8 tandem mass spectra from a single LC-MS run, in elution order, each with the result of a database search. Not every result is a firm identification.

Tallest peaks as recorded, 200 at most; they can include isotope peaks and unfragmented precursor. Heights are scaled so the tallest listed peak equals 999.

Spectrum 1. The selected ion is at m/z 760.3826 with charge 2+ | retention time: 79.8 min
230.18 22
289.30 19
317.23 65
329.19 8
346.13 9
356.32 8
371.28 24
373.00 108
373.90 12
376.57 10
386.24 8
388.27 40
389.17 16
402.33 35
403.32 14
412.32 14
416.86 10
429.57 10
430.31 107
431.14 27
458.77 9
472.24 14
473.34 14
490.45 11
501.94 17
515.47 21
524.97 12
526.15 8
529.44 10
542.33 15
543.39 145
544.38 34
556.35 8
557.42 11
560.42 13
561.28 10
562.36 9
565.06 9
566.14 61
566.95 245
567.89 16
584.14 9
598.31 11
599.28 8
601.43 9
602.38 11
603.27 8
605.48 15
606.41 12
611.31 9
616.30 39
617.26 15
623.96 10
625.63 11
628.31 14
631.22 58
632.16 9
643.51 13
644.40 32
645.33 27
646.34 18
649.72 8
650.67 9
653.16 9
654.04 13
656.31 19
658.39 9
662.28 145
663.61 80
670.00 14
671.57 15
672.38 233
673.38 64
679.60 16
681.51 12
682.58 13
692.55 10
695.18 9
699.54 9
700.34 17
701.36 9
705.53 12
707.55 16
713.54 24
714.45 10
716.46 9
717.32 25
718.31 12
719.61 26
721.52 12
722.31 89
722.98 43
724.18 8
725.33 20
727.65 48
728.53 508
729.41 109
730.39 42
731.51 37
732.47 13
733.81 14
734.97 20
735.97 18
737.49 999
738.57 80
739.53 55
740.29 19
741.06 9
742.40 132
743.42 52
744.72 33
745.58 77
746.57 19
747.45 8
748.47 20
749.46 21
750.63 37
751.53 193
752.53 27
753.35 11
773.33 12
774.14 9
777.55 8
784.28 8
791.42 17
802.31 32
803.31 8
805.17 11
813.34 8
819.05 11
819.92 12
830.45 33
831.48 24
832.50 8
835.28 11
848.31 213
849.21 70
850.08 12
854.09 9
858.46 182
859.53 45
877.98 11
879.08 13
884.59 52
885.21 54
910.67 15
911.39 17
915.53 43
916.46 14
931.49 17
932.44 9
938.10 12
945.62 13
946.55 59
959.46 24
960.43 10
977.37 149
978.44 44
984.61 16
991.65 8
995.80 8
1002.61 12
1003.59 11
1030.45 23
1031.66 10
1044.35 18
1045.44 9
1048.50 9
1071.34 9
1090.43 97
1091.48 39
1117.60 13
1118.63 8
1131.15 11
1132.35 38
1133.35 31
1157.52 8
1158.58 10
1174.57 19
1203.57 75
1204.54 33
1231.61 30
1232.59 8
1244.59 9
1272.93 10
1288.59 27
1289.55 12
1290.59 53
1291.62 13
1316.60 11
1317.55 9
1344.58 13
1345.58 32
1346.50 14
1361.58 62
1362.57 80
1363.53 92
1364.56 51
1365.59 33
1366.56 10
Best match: (tmt)-SLLEGEGS(fo)SGGGGR
Est. probability: 0.55
Not ruled out: (tmt)-SLLEGEGSS(fo)GGGGR (confidence 0.35)
These differ only in where the modification sits.
Precursor neutral mass: 1518.751 Da
Peak labels (best match): 662.28 is y8 | 848.31 is y10 | 977.37 is y11 | 1090.43 is y12 | 317.23 is b1 | 430.31 is b2 | 543.39 is b3 | 672.38 is b4 | 729.41 is b5 | 858.46 is b6 | 915.53 is b7 | 1030.45 is b8 | 1231.61 is b11 | 1288.59 is b12 | 1345.58 is b13 | 959.46 is y11-H2O | 402.33 is a2 | 515.47 is a3 | 751.53 is precursor-H2O++ | 431.14 is b2 M+1 | 544.38 is b3 M+1 | 673.38 is b4 M+1 | 730.39 is b5 M+1 | 849.21 is y10 M+1 | 859.53 is b6 M+1 | 916.46 is b7 M+1 | 960.43 is y11-H2O M+1 | 978.44 is y11 M+1 | 1091.48 is y12 M+1 | 1232.59 is b11 M+1 | 1289.55 is b12 M+1 | 1346.50 is b13 M+1

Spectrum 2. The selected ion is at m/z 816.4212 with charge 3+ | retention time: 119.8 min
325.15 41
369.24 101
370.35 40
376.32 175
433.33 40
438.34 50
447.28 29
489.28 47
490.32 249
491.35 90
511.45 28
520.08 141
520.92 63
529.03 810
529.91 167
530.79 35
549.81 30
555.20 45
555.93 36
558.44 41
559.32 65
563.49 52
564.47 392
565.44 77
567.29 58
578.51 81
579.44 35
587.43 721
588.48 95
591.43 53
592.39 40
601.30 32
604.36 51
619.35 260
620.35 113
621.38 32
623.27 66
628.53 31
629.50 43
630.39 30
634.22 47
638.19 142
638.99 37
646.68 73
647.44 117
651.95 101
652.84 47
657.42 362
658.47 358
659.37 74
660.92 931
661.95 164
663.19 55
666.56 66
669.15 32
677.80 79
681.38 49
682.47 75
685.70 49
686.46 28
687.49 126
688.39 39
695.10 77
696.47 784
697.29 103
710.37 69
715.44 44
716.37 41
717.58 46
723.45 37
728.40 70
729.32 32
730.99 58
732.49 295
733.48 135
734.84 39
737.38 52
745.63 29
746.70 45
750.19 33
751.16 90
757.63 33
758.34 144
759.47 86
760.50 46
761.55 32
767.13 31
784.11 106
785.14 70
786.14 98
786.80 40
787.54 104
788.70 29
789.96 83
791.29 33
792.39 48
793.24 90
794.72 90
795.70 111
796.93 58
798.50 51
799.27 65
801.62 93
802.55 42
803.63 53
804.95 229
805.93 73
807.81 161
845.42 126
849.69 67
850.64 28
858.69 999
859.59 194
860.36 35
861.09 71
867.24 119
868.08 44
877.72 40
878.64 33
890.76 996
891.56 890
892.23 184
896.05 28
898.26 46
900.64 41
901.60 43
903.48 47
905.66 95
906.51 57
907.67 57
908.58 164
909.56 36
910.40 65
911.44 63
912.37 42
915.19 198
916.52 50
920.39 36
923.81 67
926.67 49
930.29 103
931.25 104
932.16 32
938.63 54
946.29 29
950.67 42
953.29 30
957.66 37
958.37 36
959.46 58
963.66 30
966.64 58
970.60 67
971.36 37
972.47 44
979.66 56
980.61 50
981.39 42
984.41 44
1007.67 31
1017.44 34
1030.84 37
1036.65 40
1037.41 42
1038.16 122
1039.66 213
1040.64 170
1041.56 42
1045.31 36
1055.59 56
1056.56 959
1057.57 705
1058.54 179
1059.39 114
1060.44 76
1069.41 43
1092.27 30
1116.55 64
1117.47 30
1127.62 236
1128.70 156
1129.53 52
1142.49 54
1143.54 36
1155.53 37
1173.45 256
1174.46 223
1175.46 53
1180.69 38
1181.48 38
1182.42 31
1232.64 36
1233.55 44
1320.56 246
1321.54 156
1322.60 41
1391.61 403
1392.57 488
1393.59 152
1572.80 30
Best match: (tmt)-DAT(fo)NVGDEGGFAPNILENK(tmt)
Est. probability: 0.85
Modifications: a TMT 6/10/11-plex tag on the N-terminus, formylation on T3 and a TMT 6/10/11-plex tag on K19 | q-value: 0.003 | Precursor neutral mass: 2446.242 Da
Peak labels: 376.32 is y1 | 490.32 is y2 | 619.35 is y3 | 732.49 is y4 | 959.46 is y6 | 1056.56 is y7 | 529.03 is y7++ | 1127.62 is y8 | 564.47 is y8++ | 638.19 is y9++ | 758.34 is b5 | 930.29 is b7 | 1116.55 is b9 | 1173.45 is b10 | 587.43 is b10++ | 1320.56 is b11 | 660.92 is b11++ | 1391.61 is b12 | 696.47 is b12++ | 858.69 is b15++ | 915.19 is b16++ | 657.42 is y10-H2O++ | 651.95 is b11-H2O++ | 687.49 is b12-H2O++ | 845.42 is y5 or y14++ | 491.35 is y2 M+1 | 620.35 is y3 M+1 | 733.48 is y4 M+1 | 1057.57 is y7 M+1 | 1117.47 is b9 M+1 | 1128.70 is y8 M+1 | 1174.46 is b10 M+1 | 1321.54 is b11 M+1

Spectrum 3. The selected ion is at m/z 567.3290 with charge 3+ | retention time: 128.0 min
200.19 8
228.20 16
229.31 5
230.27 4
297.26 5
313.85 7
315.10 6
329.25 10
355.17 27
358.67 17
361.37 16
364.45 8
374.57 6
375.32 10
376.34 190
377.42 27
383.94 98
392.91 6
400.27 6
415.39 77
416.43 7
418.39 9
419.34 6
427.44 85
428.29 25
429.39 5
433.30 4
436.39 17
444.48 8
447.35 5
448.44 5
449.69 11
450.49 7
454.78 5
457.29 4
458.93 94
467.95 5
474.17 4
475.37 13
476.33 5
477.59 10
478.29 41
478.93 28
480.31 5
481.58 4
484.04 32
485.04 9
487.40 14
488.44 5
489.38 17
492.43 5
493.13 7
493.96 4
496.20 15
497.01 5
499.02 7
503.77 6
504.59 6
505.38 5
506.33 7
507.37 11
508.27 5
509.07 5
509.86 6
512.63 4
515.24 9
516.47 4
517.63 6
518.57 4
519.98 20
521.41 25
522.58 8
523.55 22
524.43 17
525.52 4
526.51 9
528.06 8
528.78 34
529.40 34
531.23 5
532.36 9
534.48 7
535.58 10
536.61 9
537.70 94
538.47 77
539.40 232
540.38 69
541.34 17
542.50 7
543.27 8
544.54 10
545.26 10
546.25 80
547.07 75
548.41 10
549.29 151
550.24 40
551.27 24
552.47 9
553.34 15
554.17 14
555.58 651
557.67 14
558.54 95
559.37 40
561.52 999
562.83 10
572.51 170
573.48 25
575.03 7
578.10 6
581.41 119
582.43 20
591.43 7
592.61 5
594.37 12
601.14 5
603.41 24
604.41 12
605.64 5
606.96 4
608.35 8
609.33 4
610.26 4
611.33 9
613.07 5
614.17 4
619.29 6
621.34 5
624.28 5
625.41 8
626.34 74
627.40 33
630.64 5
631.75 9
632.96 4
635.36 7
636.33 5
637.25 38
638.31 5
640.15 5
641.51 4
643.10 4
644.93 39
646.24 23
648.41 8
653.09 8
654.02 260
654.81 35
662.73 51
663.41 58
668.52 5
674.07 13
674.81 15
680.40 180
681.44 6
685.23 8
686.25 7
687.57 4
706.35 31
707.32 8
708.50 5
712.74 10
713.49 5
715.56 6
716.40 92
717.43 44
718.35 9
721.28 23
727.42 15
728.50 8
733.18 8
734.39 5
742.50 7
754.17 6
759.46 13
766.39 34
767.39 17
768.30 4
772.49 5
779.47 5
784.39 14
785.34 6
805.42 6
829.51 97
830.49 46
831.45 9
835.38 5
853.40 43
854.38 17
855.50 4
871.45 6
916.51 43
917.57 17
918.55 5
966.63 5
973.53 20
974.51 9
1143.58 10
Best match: (tmt)-T(fo)PFLLSGTSYK(tmt)
Est. probability: 0.80
Precursor neutral mass: 1698.965 Da
Peak labels: 376.34 is y1 | 539.40 is y2 | 626.34 is y3 | 549.29 is y8++ | 603.41 is b3 | 716.40 is b4 | 829.51 is b5 | 415.39 is b5++ | 916.51 is b6 | 458.93 is b6++ | 973.53 is b7 | 537.70 is b8++ | 581.41 is b9++ | 521.41 is y2-H2O | 766.39 is y5-H2O | 383.94 is y5-H2O++ | 427.44 is y6-H2O++ | 478.29 is b7-H2O++ | 528.78 is b8-H2O++ | 572.51 is b9-H2O++ | 654.02 is b10-H2O++ | 561.52 is precursor-H2O+++ | 377.42 is y1 M+1 | 522.58 is y2-H2O M+1 | 604.41 is b3 M+1 | 627.40 is y3 M+1 | 717.43 is b4 M+1 | 767.39 is y5-H2O M+1 | 830.49 is b5 M+1 | 917.57 is b6 M+1 | 974.51 is b7 M+1

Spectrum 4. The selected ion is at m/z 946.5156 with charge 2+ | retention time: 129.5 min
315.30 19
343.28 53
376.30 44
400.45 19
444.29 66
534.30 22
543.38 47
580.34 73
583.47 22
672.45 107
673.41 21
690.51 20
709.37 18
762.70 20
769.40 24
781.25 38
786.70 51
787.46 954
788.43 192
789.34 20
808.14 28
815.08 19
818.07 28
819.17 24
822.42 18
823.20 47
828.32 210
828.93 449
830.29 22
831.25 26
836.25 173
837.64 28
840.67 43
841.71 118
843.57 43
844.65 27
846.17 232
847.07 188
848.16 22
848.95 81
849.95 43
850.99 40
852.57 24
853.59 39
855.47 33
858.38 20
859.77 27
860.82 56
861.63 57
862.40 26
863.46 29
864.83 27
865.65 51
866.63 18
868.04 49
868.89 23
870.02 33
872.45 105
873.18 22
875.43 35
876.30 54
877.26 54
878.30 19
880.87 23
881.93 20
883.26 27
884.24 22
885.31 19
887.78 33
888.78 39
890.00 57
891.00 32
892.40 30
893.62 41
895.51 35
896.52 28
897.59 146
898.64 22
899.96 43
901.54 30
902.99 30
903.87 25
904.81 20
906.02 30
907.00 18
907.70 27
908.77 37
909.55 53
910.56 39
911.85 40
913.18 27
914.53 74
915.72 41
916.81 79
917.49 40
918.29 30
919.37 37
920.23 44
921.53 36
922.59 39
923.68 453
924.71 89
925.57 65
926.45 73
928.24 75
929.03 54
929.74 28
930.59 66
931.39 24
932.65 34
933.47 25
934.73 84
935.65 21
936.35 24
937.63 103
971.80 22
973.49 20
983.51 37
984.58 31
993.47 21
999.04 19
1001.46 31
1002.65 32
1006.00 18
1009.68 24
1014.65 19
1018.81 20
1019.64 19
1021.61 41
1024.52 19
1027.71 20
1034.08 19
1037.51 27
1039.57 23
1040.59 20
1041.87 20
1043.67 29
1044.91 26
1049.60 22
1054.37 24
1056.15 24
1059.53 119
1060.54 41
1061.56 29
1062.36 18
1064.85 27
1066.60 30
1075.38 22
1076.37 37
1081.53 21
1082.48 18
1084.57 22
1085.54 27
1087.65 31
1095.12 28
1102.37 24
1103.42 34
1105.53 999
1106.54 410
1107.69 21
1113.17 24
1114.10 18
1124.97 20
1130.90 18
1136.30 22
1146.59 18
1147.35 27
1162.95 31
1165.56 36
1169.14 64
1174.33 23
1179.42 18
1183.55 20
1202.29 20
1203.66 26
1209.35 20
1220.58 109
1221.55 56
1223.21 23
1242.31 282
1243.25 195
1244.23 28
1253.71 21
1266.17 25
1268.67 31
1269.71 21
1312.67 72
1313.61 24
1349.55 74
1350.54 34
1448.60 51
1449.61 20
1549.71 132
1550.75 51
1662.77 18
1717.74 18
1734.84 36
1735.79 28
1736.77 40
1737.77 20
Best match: (tmt)-LTVEDPVTVEYIT(fo)R
Est. probability: 0.85
Modifications: a TMT 6/10/11-plex tag on the N-terminus and formylation on T13 | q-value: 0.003 | Precursor neutral mass: 1891.017 Da
Peak labels: 580.34 is y4 | 709.37 is y5 | 1105.53 is y9 | 1220.58 is y10 | 1349.55 is y11 | 1448.60 is y12 | 1549.71 is y13 | 343.28 is b1 | 444.29 is b2 | 543.38 is b3 | 672.45 is b4 | 787.46 is b5 | 983.51 is b7 | 1084.57 is b8 | 1312.67 is b10 | 892.40 is y7-NH3 | 769.40 is b5-H2O | 1066.60 is b8-H2O | 937.63 is precursor-H2O++ | 673.41 is b4 M+1 | 788.43 is b5 M+1 | 1106.54 is y9 M+1 | 1221.55 is y10 M+1 | 1313.61 is b10 M+1 | 1350.54 is y11 M+1 | 1449.61 is y12 M+1 | 1550.75 is y13 M+1

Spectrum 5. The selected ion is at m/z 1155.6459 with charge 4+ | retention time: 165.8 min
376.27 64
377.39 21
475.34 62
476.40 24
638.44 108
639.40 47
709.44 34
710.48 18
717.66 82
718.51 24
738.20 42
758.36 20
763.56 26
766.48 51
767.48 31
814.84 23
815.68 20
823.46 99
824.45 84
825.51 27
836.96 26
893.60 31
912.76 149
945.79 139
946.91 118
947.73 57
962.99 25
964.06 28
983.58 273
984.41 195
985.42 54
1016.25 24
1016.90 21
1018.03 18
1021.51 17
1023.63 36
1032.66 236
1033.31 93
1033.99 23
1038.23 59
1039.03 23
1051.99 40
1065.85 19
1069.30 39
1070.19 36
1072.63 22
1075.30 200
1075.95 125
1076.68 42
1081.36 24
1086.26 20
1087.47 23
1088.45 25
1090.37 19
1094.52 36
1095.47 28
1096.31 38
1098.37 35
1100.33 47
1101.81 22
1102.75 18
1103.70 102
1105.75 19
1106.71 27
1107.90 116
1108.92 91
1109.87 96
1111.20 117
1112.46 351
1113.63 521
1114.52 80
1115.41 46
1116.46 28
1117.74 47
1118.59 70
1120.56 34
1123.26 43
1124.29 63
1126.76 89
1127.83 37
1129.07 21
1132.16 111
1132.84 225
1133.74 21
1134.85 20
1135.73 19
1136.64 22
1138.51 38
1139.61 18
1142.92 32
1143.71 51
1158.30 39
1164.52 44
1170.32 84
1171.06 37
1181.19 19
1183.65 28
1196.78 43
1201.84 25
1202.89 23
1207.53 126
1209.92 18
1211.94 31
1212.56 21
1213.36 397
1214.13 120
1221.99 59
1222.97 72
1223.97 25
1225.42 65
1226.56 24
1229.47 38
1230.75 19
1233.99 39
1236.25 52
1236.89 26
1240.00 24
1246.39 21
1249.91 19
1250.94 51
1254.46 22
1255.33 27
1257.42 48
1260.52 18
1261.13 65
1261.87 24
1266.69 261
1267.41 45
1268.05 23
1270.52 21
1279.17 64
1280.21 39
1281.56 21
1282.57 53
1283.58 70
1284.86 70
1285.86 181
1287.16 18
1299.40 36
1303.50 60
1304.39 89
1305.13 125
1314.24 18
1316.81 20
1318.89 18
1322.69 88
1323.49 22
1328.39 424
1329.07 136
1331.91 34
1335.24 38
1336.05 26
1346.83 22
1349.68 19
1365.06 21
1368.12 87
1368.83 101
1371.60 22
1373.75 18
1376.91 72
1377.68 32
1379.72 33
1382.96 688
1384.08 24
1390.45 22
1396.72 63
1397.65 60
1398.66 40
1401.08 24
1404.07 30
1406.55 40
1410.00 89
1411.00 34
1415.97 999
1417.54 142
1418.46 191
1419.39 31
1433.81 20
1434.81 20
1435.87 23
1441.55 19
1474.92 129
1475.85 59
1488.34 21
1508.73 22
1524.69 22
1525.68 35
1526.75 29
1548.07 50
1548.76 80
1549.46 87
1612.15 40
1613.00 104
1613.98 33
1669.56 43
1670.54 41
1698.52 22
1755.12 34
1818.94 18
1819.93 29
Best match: (tmt)-LN(deam)K(tmt)PFLFDTK(tmt)PLIVQYEVNFQNGIEC(cam)GGAYVK(tmt)
Est. probability: 0.45
Not ruled out: (tmt)-LNK(tmt)PFLFDTK(tmt)PLIVQYEVNFQNGIEC(cam)GGAYVK(tmt) picked at isotope +1 (confidence 0.20); (tmt)-LNK(tmt)PFLFDTK(tmt)PLIVQYEVNFQN(deam)GIEC(cam)GGAYVK(tmt) (confidence 0.10); (tmt)-LNK(tmt)PFLFDTK(tmt)PLIVQYEVN(deam)FQNGIEC(cam)GGAYVK(tmt) (confidence 0.10)
Precursor neutral mass: 4618.554 Da
Peak labels (best match): 376.27 is y1 | 475.34 is y2 | 638.44 is y3 | 709.44 is y4 | 766.48 is y5 | 823.46 is y6 | 983.58 is y7 | 1112.46 is y8 | 1396.72 is y11 | 945.79 is b18+++ | 1474.92 is b19++ | 1548.76 is b20++ | 1032.66 is b20+++ | 1113.63 is b22+++ | 1170.32 is b24+++ | 1213.36 is b25+++ | 1266.69 is b26+++ | 1328.39 is b29+++ | 912.76 is b4 or b17+++ | 377.39 is y1 M+1 | 476.40 is y2 M+1 | 639.40 is y3 M+1 | 710.48 is y4 M+1 | 767.48 is y5 M+1 | 984.41 is y7 M+1 | 1397.65 is y11 M+1

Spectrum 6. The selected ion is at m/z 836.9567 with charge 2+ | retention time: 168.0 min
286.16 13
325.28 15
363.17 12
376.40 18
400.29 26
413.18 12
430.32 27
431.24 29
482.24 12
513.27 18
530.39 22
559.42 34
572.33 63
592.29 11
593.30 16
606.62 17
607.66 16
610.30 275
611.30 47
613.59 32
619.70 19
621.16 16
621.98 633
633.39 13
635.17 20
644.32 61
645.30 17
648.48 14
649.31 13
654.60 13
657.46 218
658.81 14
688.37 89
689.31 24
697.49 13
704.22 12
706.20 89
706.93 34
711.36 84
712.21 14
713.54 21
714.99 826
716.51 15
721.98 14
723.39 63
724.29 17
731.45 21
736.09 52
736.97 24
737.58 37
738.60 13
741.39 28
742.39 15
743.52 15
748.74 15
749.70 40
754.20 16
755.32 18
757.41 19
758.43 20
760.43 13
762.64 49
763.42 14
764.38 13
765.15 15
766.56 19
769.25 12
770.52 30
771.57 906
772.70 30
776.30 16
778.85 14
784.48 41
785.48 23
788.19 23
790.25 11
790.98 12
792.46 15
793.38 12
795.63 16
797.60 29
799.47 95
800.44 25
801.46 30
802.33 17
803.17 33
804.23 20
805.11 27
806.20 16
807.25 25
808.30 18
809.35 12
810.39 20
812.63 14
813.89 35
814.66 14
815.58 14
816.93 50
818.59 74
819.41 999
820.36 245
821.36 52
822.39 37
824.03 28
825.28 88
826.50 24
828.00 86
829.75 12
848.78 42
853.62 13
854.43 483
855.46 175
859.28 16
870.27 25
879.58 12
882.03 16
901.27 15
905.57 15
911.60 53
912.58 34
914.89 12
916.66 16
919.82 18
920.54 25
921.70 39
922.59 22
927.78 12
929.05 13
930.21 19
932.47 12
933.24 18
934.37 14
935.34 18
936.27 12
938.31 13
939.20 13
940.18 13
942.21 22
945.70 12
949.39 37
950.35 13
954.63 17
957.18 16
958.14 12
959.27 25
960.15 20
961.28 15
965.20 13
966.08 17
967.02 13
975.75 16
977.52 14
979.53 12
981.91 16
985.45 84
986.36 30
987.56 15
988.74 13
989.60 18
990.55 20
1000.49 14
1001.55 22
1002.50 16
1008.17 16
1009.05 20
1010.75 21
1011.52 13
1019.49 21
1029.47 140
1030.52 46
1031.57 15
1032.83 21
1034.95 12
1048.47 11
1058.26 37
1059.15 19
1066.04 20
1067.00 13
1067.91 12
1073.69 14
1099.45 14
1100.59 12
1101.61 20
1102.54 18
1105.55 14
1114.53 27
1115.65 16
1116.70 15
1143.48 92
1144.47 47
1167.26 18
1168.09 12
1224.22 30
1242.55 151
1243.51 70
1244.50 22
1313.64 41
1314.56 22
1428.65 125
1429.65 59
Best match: (tmt)-SIEEMPLNVADLI
Est. probability: 0.99
Modifications: a TMT 6/10/11-plex tag on the N-terminus | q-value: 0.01 | Precursor neutral mass: 1671.899 Da | Peptide ends: one end was not made by the enzyme
Peak labels: 431.24 is y4 | 530.39 is y5 | 644.32 is y6 | 854.43 is y8 | 985.45 is y9 | 1114.53 is y10 | 430.32 is b2 | 688.37 is b4 | 819.41 is b5 | 1029.47 is b7 | 1143.48 is b8 | 1242.55 is b9 | 1313.64 is b10 | 1428.65 is b11 | 828.00 is precursor-H2O++ | 645.30 is y6 M+1 | 689.31 is b4 M+1 | 820.36 is b5 M+1 | 855.46 is y8 M+1 | 986.36 is y9 M+1 | 1030.52 is b7 M+1 | 1115.65 is y10 M+1 | 1144.47 is b8 M+1 | 1314.56 is b10 M+1 | 1429.65 is b11 M+1

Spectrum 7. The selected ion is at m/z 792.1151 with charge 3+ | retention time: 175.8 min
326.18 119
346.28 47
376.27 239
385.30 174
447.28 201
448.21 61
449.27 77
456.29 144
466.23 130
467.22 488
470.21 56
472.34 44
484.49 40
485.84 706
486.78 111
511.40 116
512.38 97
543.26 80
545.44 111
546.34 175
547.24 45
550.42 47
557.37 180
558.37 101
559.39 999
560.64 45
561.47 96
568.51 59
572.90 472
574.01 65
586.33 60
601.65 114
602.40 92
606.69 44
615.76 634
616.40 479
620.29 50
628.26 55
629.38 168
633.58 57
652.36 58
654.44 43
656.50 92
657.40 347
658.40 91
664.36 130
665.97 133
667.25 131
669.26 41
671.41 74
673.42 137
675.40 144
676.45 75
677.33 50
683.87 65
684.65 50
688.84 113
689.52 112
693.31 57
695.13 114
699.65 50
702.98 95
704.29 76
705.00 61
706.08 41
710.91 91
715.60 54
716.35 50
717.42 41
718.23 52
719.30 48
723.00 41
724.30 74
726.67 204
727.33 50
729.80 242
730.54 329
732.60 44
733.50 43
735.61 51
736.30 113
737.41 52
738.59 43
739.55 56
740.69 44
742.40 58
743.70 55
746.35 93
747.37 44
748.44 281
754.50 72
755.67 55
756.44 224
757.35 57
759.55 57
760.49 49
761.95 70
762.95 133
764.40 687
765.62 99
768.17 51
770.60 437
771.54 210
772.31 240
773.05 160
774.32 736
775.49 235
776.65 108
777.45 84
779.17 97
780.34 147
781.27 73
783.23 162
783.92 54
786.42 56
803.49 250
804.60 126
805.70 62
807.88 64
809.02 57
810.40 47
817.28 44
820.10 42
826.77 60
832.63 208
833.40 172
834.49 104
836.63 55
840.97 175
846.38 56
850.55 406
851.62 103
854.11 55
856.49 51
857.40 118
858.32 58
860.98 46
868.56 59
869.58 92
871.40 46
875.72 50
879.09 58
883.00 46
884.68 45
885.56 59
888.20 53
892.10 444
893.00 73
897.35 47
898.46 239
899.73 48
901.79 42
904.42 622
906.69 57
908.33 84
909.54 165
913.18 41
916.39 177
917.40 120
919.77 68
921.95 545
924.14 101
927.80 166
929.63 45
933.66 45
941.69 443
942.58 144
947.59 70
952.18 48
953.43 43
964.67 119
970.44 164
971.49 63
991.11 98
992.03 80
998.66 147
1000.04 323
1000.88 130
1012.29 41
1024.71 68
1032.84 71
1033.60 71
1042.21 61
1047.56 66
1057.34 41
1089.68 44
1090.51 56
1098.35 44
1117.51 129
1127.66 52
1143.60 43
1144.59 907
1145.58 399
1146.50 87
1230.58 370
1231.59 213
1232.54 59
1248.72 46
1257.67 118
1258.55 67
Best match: (tmt)-VLDFEHFLPMLQT(fo)VAK(tmt)
Est. probability: 0.90
Modifications: a TMT 6/10/11-plex tag on the N-terminus, formylation on T13 and a TMT 6/10/11-plex tag on K16 | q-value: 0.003 | Precursor neutral mass: 2373.323 Da
Peak labels: 376.27 is y1 | 447.28 is y2 | 546.34 is y3 | 675.40 is y4 | 803.49 is y5 | 916.39 is y6 | 1047.56 is y7 | 1144.59 is y8 | 572.90 is y8++ | 1257.67 is y9 | 629.38 is y9++ | 702.98 is y10++ | 909.54 is y13++ | 557.37 is b3 | 704.29 is b4 | 970.44 is b6 | 485.84 is b6++ | 1117.51 is b7 | 559.39 is b7++ | 1230.58 is b8 | 615.76 is b8++ | 664.36 is b9++ | 729.80 is b10++ | 850.55 is b12++ | 964.67 is b14++ | 1000.04 is b15++ | 898.46 is y6-H2O | 448.21 is y2 M+1 | 547.24 is y3 M+1 | 676.45 is y4 M+1 | 804.60 is y5 M+1 | 917.40 is y6 M+1 | 971.49 is b6 M+1 | 1145.58 is y8 M+1 | 1231.59 is b8 M+1 | 1258.55 is y9 M+1

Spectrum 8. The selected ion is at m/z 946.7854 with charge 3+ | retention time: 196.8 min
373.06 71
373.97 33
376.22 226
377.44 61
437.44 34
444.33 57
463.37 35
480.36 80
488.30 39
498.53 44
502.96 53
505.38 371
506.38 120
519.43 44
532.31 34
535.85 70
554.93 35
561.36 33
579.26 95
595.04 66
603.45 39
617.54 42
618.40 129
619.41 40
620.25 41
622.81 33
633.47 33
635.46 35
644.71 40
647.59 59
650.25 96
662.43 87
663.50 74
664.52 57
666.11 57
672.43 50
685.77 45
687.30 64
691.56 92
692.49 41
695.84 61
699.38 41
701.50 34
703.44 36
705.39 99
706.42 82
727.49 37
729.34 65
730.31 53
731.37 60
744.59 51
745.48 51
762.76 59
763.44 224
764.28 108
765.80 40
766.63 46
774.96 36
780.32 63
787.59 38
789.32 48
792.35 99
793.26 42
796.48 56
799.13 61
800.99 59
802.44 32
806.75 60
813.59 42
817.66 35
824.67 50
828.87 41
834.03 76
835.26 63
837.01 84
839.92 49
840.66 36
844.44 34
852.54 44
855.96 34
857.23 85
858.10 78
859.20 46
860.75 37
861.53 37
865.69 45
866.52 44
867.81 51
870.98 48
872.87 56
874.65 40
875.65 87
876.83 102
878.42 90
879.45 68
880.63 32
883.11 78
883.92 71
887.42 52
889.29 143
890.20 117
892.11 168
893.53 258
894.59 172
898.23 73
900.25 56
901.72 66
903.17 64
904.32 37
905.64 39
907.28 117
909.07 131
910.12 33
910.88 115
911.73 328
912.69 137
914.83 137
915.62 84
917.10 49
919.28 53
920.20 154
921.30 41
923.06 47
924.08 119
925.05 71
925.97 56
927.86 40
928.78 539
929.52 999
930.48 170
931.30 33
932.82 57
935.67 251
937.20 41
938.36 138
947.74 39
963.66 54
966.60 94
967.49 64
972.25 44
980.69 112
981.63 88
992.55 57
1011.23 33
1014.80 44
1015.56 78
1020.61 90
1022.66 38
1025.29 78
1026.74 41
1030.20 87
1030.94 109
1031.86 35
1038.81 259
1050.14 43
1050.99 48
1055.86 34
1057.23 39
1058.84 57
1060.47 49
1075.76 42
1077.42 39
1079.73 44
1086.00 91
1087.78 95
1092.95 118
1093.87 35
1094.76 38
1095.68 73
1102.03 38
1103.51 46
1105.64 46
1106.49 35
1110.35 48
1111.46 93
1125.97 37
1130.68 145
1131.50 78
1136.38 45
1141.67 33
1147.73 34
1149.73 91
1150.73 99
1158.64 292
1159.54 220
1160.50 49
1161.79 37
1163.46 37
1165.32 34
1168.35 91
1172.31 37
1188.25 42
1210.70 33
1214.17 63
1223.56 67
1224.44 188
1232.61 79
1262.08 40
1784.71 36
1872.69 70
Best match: unknown
Precursor neutral mass: 2837.334 Da

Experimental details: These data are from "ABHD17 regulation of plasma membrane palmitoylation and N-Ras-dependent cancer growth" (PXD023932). The sample was sourced from Homo sapiens. Conditions of this sample: strain: OCI-AML3; material: cells. Enzymatic digestion was performed using trypsin. Fragmentation: CID. Low-resolution MS/MS; allow 0.5 m/z on fragment masses.